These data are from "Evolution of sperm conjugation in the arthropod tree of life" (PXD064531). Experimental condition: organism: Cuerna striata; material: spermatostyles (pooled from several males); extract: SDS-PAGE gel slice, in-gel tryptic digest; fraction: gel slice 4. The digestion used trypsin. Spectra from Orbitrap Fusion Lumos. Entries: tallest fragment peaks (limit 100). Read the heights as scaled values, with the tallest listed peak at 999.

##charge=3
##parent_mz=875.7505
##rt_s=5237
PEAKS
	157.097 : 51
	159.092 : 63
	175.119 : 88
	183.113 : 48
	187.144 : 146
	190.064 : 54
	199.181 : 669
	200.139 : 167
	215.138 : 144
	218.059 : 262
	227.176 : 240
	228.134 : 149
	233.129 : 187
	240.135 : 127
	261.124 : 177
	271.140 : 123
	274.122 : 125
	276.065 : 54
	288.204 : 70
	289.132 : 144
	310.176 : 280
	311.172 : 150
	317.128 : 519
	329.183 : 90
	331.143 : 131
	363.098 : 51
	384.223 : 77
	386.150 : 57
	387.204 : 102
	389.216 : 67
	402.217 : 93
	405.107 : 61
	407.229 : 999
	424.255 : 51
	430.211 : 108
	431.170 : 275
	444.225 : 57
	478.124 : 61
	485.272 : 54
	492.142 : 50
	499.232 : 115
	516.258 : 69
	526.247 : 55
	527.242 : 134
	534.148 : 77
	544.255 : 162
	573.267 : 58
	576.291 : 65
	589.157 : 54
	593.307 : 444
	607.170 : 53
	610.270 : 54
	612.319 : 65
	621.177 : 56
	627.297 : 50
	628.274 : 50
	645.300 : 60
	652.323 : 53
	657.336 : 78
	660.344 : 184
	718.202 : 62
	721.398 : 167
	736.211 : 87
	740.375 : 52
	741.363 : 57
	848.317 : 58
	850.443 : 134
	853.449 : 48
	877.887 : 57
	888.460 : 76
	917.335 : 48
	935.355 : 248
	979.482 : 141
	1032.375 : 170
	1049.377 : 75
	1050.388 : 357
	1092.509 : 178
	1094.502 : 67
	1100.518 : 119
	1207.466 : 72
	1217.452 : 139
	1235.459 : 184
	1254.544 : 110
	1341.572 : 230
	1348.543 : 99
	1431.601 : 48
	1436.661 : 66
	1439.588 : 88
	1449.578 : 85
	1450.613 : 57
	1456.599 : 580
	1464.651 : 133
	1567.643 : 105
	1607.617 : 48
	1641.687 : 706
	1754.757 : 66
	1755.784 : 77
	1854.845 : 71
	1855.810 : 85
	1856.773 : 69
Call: ILC(+57.02)GVNITLGQN(+0.98)SC(+57.02)DEEKWPYK
Confidence in the match: 98%
Other candidates: none found
PTMs: carbamidomethylation on C3, deamidation on N12 and carbamidomethylation on C14 | Error: +1.7 ppm | Intensity explained: 65% | Backbone bonds with an ion: 17 of 21 | From protein: DJ-1/PfpI domain-containing protein (g.25156, A0A1B6FG62) | Protein positions: 69-90 | Order not shown by the fragments: V5-N6, G10-Q11, Y21-K22
Fragment assignments: 157.097: int(GV), 159.092: immonium W, 187.144: int(IT-CO), 190.064: int(C(+57.02)G-CO), 199.181: a2, 200.139: int(NI-CO), 215.138: int(IT), 218.059: int(C(+57.02)G), 227.176: b2, 228.134: int(NI), 233.129: int(PY-CO), 261.124: int(PY), 271.140: int(GVN), 274.122: int(LC(+57.02)), 276.065: int(C(+57.02)D), 310.176: y2, 311.172: int(NIT-H2O), 317.128: int(C(+57.02)GV), 329.183: int(NIT), 331.143: int(LC(+57.02)G), 363.098: int(N(+0.98)SC(+57.02)), 384.223: int(GVNI), 387.204: b3, 389.216: y3-H2O, 405.107: int(C(+57.02)DE), 407.229: y3, 430.211: int(LC(+57.02)GV), 431.170: int(C(+57.02)GVN), 444.225: b4, 478.124: int(N(+0.98)SC(+57.02)D), 534.148: int(C(+57.02)DEE), 573.267: int(EEKW), 593.307: y4, 657.336: b6, 721.398: y5, 850.443: y6, 853.449: b8-H2O, 877.887: y14^2, 979.482: y7, 1094.502: y8, 1254.544: y9, 1341.572: y10, 1439.588: y11-NH3, 1456.599: y11, 1567.643: y12-NH3, 1641.687: y13, 1754.757: y14, 1855.810: y15